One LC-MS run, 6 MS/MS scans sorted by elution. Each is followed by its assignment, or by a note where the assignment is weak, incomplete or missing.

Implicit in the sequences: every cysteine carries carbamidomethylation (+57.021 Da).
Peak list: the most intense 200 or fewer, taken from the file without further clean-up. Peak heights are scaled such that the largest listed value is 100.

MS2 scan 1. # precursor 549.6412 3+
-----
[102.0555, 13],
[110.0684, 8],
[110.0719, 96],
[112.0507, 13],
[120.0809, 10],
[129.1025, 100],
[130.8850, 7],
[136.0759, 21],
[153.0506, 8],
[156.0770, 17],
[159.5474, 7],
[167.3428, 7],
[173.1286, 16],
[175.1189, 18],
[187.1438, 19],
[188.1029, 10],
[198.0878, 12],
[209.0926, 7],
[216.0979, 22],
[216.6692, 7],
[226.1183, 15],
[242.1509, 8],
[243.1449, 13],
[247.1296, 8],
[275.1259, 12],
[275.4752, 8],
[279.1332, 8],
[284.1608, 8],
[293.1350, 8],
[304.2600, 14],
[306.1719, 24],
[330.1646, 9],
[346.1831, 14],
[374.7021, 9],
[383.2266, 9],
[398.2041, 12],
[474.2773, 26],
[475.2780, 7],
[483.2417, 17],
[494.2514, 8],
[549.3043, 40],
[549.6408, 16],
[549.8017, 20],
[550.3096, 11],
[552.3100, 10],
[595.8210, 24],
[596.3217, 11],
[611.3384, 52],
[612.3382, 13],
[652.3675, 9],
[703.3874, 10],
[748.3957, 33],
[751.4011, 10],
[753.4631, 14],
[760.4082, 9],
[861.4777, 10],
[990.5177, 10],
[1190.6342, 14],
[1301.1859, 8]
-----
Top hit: no reliable match
Observed mass: 1645.902 Da

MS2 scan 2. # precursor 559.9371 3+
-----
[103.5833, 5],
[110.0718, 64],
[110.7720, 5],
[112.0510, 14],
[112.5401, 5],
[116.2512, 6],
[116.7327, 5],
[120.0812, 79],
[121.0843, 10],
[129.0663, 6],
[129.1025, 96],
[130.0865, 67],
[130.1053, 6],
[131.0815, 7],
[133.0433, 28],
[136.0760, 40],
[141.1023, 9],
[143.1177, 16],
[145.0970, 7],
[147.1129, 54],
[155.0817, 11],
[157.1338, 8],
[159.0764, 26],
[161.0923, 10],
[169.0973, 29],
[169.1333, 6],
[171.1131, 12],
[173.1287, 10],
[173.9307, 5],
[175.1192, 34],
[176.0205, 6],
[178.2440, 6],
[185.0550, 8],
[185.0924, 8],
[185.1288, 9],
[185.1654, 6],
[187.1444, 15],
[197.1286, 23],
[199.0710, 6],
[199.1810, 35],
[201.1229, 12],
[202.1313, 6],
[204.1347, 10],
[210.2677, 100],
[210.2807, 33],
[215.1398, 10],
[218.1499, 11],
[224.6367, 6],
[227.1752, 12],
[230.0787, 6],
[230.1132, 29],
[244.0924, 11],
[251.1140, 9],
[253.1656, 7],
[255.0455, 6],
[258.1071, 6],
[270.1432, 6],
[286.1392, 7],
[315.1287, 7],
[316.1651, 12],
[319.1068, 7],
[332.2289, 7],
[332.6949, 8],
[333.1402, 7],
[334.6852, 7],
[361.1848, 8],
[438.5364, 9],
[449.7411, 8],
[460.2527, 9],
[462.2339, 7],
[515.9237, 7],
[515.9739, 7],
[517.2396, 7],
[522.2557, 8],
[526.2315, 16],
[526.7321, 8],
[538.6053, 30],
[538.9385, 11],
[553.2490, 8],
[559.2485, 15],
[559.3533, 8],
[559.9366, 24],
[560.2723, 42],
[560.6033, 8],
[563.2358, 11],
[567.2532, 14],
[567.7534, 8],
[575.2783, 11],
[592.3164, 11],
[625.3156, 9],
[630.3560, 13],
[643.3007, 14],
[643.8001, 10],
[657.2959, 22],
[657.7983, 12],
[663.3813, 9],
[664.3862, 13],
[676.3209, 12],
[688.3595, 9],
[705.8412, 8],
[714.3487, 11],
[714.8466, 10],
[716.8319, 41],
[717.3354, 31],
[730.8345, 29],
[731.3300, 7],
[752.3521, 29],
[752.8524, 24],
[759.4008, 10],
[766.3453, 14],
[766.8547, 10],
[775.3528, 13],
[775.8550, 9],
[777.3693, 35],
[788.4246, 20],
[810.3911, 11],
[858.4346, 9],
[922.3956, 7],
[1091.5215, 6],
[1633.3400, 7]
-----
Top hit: (ac)-AHEDREDRVYFAK
Reliability: 0.85
Elemental formula: C73H108N22O24
Precursor error: -0.7 ppm
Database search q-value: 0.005
Observed mass: 1676.789 Da
Matched peaks: {"147.1129": "y1", "218.1499": "y2", "449.7411": "y7^2", "592.3164": "y9^2", "714.3487": "y11^2", "522.2557": "y12^3", "251.1140": "b2", "526.2315": "b8^2", "657.2959": "b10^2", "730.8345": "b11^2", "766.3453": "b12^2", "129.1025": "y1-H2O", "130.0865": "y1-NH3", "201.1229": "y2-NH3", "705.8412": "y11-NH3^2", "567.2532": "b9-NH3^2", "559.9366": "precursor^3", "110.0718": "Imm-H", "120.0812": "Imm-F", "136.0760": "Imm-Y", "121.0843": "Imm-F+i", "130.1053": "y1-H2O+i", "526.7321": "b8^2+i", "560.2723": "precursor^3+i", "560.6033": "precursor^3+2i", "567.7534": "b9-NH3^2+i", "657.7983": "b10^2+i", "714.8466": "y11^2+i", "731.3300": "b11^2+i"}

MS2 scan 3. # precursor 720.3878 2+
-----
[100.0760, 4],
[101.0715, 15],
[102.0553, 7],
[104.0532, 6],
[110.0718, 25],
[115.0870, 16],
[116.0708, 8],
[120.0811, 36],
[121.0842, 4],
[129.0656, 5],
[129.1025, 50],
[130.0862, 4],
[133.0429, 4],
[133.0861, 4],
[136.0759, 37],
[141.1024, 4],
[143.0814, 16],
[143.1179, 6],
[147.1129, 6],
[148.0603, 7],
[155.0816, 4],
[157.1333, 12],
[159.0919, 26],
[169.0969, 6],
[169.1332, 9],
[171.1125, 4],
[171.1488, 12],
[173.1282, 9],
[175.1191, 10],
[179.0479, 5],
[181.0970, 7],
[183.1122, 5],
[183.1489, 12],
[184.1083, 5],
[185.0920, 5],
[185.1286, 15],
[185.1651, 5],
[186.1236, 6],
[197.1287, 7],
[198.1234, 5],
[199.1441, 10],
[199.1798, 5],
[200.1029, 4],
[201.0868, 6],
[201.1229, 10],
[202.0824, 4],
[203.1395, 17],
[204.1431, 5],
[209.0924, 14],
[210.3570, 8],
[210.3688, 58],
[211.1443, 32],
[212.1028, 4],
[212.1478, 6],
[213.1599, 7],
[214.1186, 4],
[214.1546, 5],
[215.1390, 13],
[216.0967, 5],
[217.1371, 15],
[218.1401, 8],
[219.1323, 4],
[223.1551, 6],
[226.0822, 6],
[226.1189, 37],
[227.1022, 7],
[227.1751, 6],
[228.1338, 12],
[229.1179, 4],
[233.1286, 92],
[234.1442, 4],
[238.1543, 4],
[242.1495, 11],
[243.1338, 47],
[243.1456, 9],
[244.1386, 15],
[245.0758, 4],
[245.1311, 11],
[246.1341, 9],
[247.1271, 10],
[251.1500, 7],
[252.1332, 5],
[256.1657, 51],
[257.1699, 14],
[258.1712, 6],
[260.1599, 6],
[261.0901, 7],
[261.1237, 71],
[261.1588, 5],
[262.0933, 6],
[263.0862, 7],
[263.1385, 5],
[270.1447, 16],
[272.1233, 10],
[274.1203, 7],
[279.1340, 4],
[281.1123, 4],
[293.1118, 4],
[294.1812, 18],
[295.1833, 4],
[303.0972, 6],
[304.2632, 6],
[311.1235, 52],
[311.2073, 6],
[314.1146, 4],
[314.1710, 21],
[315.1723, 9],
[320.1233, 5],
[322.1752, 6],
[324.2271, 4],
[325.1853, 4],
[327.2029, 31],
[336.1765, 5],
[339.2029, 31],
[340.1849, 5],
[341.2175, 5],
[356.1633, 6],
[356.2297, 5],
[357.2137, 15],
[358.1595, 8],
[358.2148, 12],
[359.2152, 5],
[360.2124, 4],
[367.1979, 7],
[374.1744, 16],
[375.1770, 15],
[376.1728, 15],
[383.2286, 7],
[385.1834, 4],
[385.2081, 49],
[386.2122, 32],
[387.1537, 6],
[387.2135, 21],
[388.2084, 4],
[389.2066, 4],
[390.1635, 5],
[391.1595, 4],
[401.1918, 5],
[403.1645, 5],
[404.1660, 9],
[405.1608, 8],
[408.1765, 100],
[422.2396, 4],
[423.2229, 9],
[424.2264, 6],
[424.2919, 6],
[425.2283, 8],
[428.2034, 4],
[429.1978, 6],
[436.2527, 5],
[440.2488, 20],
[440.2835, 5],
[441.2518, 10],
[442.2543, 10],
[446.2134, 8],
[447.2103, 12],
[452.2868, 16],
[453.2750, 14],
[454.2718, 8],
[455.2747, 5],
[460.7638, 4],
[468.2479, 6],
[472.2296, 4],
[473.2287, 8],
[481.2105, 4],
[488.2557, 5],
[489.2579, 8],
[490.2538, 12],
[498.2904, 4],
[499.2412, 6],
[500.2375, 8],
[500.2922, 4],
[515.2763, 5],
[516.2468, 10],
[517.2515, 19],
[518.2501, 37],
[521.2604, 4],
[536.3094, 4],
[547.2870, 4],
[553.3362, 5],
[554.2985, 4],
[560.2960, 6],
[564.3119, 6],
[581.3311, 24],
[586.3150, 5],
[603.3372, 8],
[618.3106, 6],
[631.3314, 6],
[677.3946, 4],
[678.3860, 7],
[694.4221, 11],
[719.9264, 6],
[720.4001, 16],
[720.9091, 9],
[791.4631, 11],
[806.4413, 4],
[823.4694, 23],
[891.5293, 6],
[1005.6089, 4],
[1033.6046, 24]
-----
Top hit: unknown
Observed mass: 1438.761 Da

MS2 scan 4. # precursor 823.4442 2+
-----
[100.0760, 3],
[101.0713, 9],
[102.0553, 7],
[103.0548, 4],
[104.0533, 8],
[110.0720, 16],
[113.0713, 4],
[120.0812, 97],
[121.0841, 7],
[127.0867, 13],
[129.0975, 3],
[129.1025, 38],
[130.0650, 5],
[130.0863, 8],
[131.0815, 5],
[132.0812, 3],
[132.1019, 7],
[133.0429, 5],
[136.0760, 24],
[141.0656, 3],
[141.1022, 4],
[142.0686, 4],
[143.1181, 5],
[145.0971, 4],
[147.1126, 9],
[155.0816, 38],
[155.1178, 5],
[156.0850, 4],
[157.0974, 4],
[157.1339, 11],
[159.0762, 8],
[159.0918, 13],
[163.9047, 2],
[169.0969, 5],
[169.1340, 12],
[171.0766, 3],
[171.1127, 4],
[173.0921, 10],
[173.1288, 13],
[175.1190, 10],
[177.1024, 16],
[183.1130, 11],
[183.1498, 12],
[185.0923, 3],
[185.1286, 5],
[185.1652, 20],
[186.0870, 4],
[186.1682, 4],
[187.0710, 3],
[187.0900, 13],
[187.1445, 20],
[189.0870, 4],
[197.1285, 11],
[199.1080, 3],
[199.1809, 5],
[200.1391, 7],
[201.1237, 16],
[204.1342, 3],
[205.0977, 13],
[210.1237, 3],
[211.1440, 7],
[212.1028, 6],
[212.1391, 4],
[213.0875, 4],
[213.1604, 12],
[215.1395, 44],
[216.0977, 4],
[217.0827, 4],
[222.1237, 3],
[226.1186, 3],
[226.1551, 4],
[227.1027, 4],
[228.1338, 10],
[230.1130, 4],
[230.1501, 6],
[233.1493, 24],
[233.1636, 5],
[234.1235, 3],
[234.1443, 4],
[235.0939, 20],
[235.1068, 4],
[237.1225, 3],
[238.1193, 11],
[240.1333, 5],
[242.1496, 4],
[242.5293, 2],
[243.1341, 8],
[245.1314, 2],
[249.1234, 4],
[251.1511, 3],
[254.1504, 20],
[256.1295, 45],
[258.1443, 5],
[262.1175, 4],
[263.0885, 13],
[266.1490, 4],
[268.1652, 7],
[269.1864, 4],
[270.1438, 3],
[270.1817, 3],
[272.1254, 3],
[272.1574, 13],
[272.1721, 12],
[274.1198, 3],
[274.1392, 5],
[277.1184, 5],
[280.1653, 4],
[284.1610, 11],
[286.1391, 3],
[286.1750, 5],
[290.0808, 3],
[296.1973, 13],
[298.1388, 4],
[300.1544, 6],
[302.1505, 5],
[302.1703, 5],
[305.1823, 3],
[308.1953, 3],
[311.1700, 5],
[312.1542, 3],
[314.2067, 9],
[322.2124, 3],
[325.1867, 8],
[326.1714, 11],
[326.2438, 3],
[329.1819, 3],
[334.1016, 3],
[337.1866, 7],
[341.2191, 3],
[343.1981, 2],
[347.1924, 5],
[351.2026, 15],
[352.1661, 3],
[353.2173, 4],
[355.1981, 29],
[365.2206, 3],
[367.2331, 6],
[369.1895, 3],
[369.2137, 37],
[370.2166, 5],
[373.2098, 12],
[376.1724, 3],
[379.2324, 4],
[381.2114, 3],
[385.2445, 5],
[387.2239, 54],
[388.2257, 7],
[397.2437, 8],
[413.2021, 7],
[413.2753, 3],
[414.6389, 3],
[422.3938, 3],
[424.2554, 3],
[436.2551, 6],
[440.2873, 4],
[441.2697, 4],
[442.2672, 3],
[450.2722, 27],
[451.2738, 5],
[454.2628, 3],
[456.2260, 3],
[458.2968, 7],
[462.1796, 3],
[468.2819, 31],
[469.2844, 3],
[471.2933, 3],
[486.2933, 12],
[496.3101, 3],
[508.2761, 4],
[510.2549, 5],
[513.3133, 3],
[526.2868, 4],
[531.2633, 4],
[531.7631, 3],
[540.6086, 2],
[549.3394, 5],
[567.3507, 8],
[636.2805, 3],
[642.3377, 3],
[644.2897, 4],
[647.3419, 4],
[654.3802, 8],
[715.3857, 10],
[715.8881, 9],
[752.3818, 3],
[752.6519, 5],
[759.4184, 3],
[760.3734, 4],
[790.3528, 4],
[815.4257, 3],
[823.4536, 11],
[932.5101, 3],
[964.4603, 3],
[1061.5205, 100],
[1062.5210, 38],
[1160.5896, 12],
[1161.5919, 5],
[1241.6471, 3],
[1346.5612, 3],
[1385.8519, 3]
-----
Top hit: ATVTLVPGFCSLQPR
Reliability: 0.80
Observed mass: 1644.874 Da
Matched peaks: {"175.1190": "y1", "272.1721": "y2", "513.3133": "y4", "760.3734": "y6", "964.4603": "y8", "1061.5205": "y9", "531.2633": "y9^2", "1160.5896": "y10", "173.0921": "b2", "272.1574": "b3", "373.2098": "b4", "486.2933": "b5", "155.0816": "b2-H2O", "254.1504": "b3-H2O", "355.1981": "b4-H2O", "468.2819": "b5-H2O", "567.3507": "b6-H2O", "145.0971": "a2", "458.2968": "a5", "284.1610": "internal TVT-H2O", "296.1973": "internal VTL-H2O", "302.1505": "internal PGF", "302.1703": "internal TVT", "311.1700": "internal SLQ-H2O", "314.2067": "internal VTL", "329.1819": "internal SLQ", "367.2331": "internal LVPG", "413.2753": "internal VTLV", "462.1796": "internal PGFC", "101.0713": "Imm-Q", "120.0812": "Imm-F", "133.0429": "Imm-C(cam)", "121.0841": "Imm-F+i", "156.0850": "b2-H2O+i", "469.2844": "b5-H2O+i", "531.7631": "y9^2+i", "1062.5210": "y9+i", "1161.5919": "y10+i"}

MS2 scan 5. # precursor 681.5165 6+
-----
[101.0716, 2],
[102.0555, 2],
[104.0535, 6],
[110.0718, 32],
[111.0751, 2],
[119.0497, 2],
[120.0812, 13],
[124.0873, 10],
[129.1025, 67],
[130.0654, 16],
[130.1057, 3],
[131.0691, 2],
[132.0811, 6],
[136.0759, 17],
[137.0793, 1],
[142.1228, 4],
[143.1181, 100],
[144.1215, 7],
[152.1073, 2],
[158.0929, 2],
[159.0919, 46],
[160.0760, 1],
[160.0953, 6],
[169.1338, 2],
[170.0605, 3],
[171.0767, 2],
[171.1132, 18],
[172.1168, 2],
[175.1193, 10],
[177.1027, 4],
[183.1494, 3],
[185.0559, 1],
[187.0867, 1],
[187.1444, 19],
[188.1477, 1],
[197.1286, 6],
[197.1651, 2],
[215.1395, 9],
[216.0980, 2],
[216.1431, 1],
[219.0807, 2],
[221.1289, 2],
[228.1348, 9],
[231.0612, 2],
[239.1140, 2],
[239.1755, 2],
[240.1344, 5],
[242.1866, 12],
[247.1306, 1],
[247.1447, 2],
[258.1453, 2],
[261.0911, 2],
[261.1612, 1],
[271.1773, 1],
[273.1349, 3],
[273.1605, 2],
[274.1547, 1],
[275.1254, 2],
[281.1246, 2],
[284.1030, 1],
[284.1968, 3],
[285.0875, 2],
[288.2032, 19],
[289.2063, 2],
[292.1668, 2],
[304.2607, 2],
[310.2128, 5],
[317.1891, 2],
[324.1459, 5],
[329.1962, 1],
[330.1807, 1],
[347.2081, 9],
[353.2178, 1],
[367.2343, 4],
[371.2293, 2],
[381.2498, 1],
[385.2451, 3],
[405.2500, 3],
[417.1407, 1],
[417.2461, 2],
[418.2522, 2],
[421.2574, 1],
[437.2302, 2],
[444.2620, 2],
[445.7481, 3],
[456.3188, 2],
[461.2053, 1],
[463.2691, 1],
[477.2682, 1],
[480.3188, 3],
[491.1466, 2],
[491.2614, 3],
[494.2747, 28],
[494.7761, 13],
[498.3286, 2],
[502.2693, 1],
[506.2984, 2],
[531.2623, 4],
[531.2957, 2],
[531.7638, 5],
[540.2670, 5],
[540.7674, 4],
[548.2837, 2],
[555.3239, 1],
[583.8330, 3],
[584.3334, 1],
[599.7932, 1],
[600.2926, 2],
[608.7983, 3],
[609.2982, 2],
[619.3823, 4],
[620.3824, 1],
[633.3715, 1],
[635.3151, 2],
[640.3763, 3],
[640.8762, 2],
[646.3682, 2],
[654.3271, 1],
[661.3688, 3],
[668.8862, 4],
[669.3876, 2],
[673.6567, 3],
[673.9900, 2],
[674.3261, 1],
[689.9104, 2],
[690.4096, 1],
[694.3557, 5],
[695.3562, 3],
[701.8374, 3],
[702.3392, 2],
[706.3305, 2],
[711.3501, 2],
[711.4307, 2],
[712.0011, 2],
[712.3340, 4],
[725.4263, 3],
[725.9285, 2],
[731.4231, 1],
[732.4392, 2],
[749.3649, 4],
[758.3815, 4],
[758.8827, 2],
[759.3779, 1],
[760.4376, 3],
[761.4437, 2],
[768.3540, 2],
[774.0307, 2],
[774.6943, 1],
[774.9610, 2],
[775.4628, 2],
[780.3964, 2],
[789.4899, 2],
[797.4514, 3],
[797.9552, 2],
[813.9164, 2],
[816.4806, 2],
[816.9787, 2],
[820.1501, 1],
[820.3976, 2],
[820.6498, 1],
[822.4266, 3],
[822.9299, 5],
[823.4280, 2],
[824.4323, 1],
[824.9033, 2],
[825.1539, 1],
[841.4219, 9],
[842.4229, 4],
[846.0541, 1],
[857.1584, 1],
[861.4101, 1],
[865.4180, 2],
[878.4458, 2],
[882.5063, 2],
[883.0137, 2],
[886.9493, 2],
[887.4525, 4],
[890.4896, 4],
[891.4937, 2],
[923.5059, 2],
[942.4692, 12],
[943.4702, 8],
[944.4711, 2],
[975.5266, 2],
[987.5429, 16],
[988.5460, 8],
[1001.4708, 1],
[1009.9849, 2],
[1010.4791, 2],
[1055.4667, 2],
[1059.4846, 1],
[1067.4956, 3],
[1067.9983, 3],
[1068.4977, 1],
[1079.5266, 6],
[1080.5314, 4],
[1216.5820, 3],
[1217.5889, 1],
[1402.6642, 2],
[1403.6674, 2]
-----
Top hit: unknown
Observed mass: 4083.055 Da

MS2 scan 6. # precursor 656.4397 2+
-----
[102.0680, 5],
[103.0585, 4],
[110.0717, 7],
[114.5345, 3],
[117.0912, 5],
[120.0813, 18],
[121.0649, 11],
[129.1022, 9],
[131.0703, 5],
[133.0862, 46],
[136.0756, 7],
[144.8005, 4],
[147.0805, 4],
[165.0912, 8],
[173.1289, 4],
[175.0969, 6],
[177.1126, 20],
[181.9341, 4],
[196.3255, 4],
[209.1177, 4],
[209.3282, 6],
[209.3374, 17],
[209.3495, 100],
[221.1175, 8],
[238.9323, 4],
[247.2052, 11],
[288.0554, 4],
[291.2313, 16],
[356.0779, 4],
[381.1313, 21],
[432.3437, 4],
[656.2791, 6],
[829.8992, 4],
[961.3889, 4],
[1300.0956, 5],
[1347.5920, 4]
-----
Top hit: no confident match
Observed mass: 1310.865 Da

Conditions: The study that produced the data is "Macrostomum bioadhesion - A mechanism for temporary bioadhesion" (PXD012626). This one is from Macrostomum lignano. The sample: strain: DV1. The digest was prepared with trypsin. Instrument: Q Exactive (fragmentation by HCD).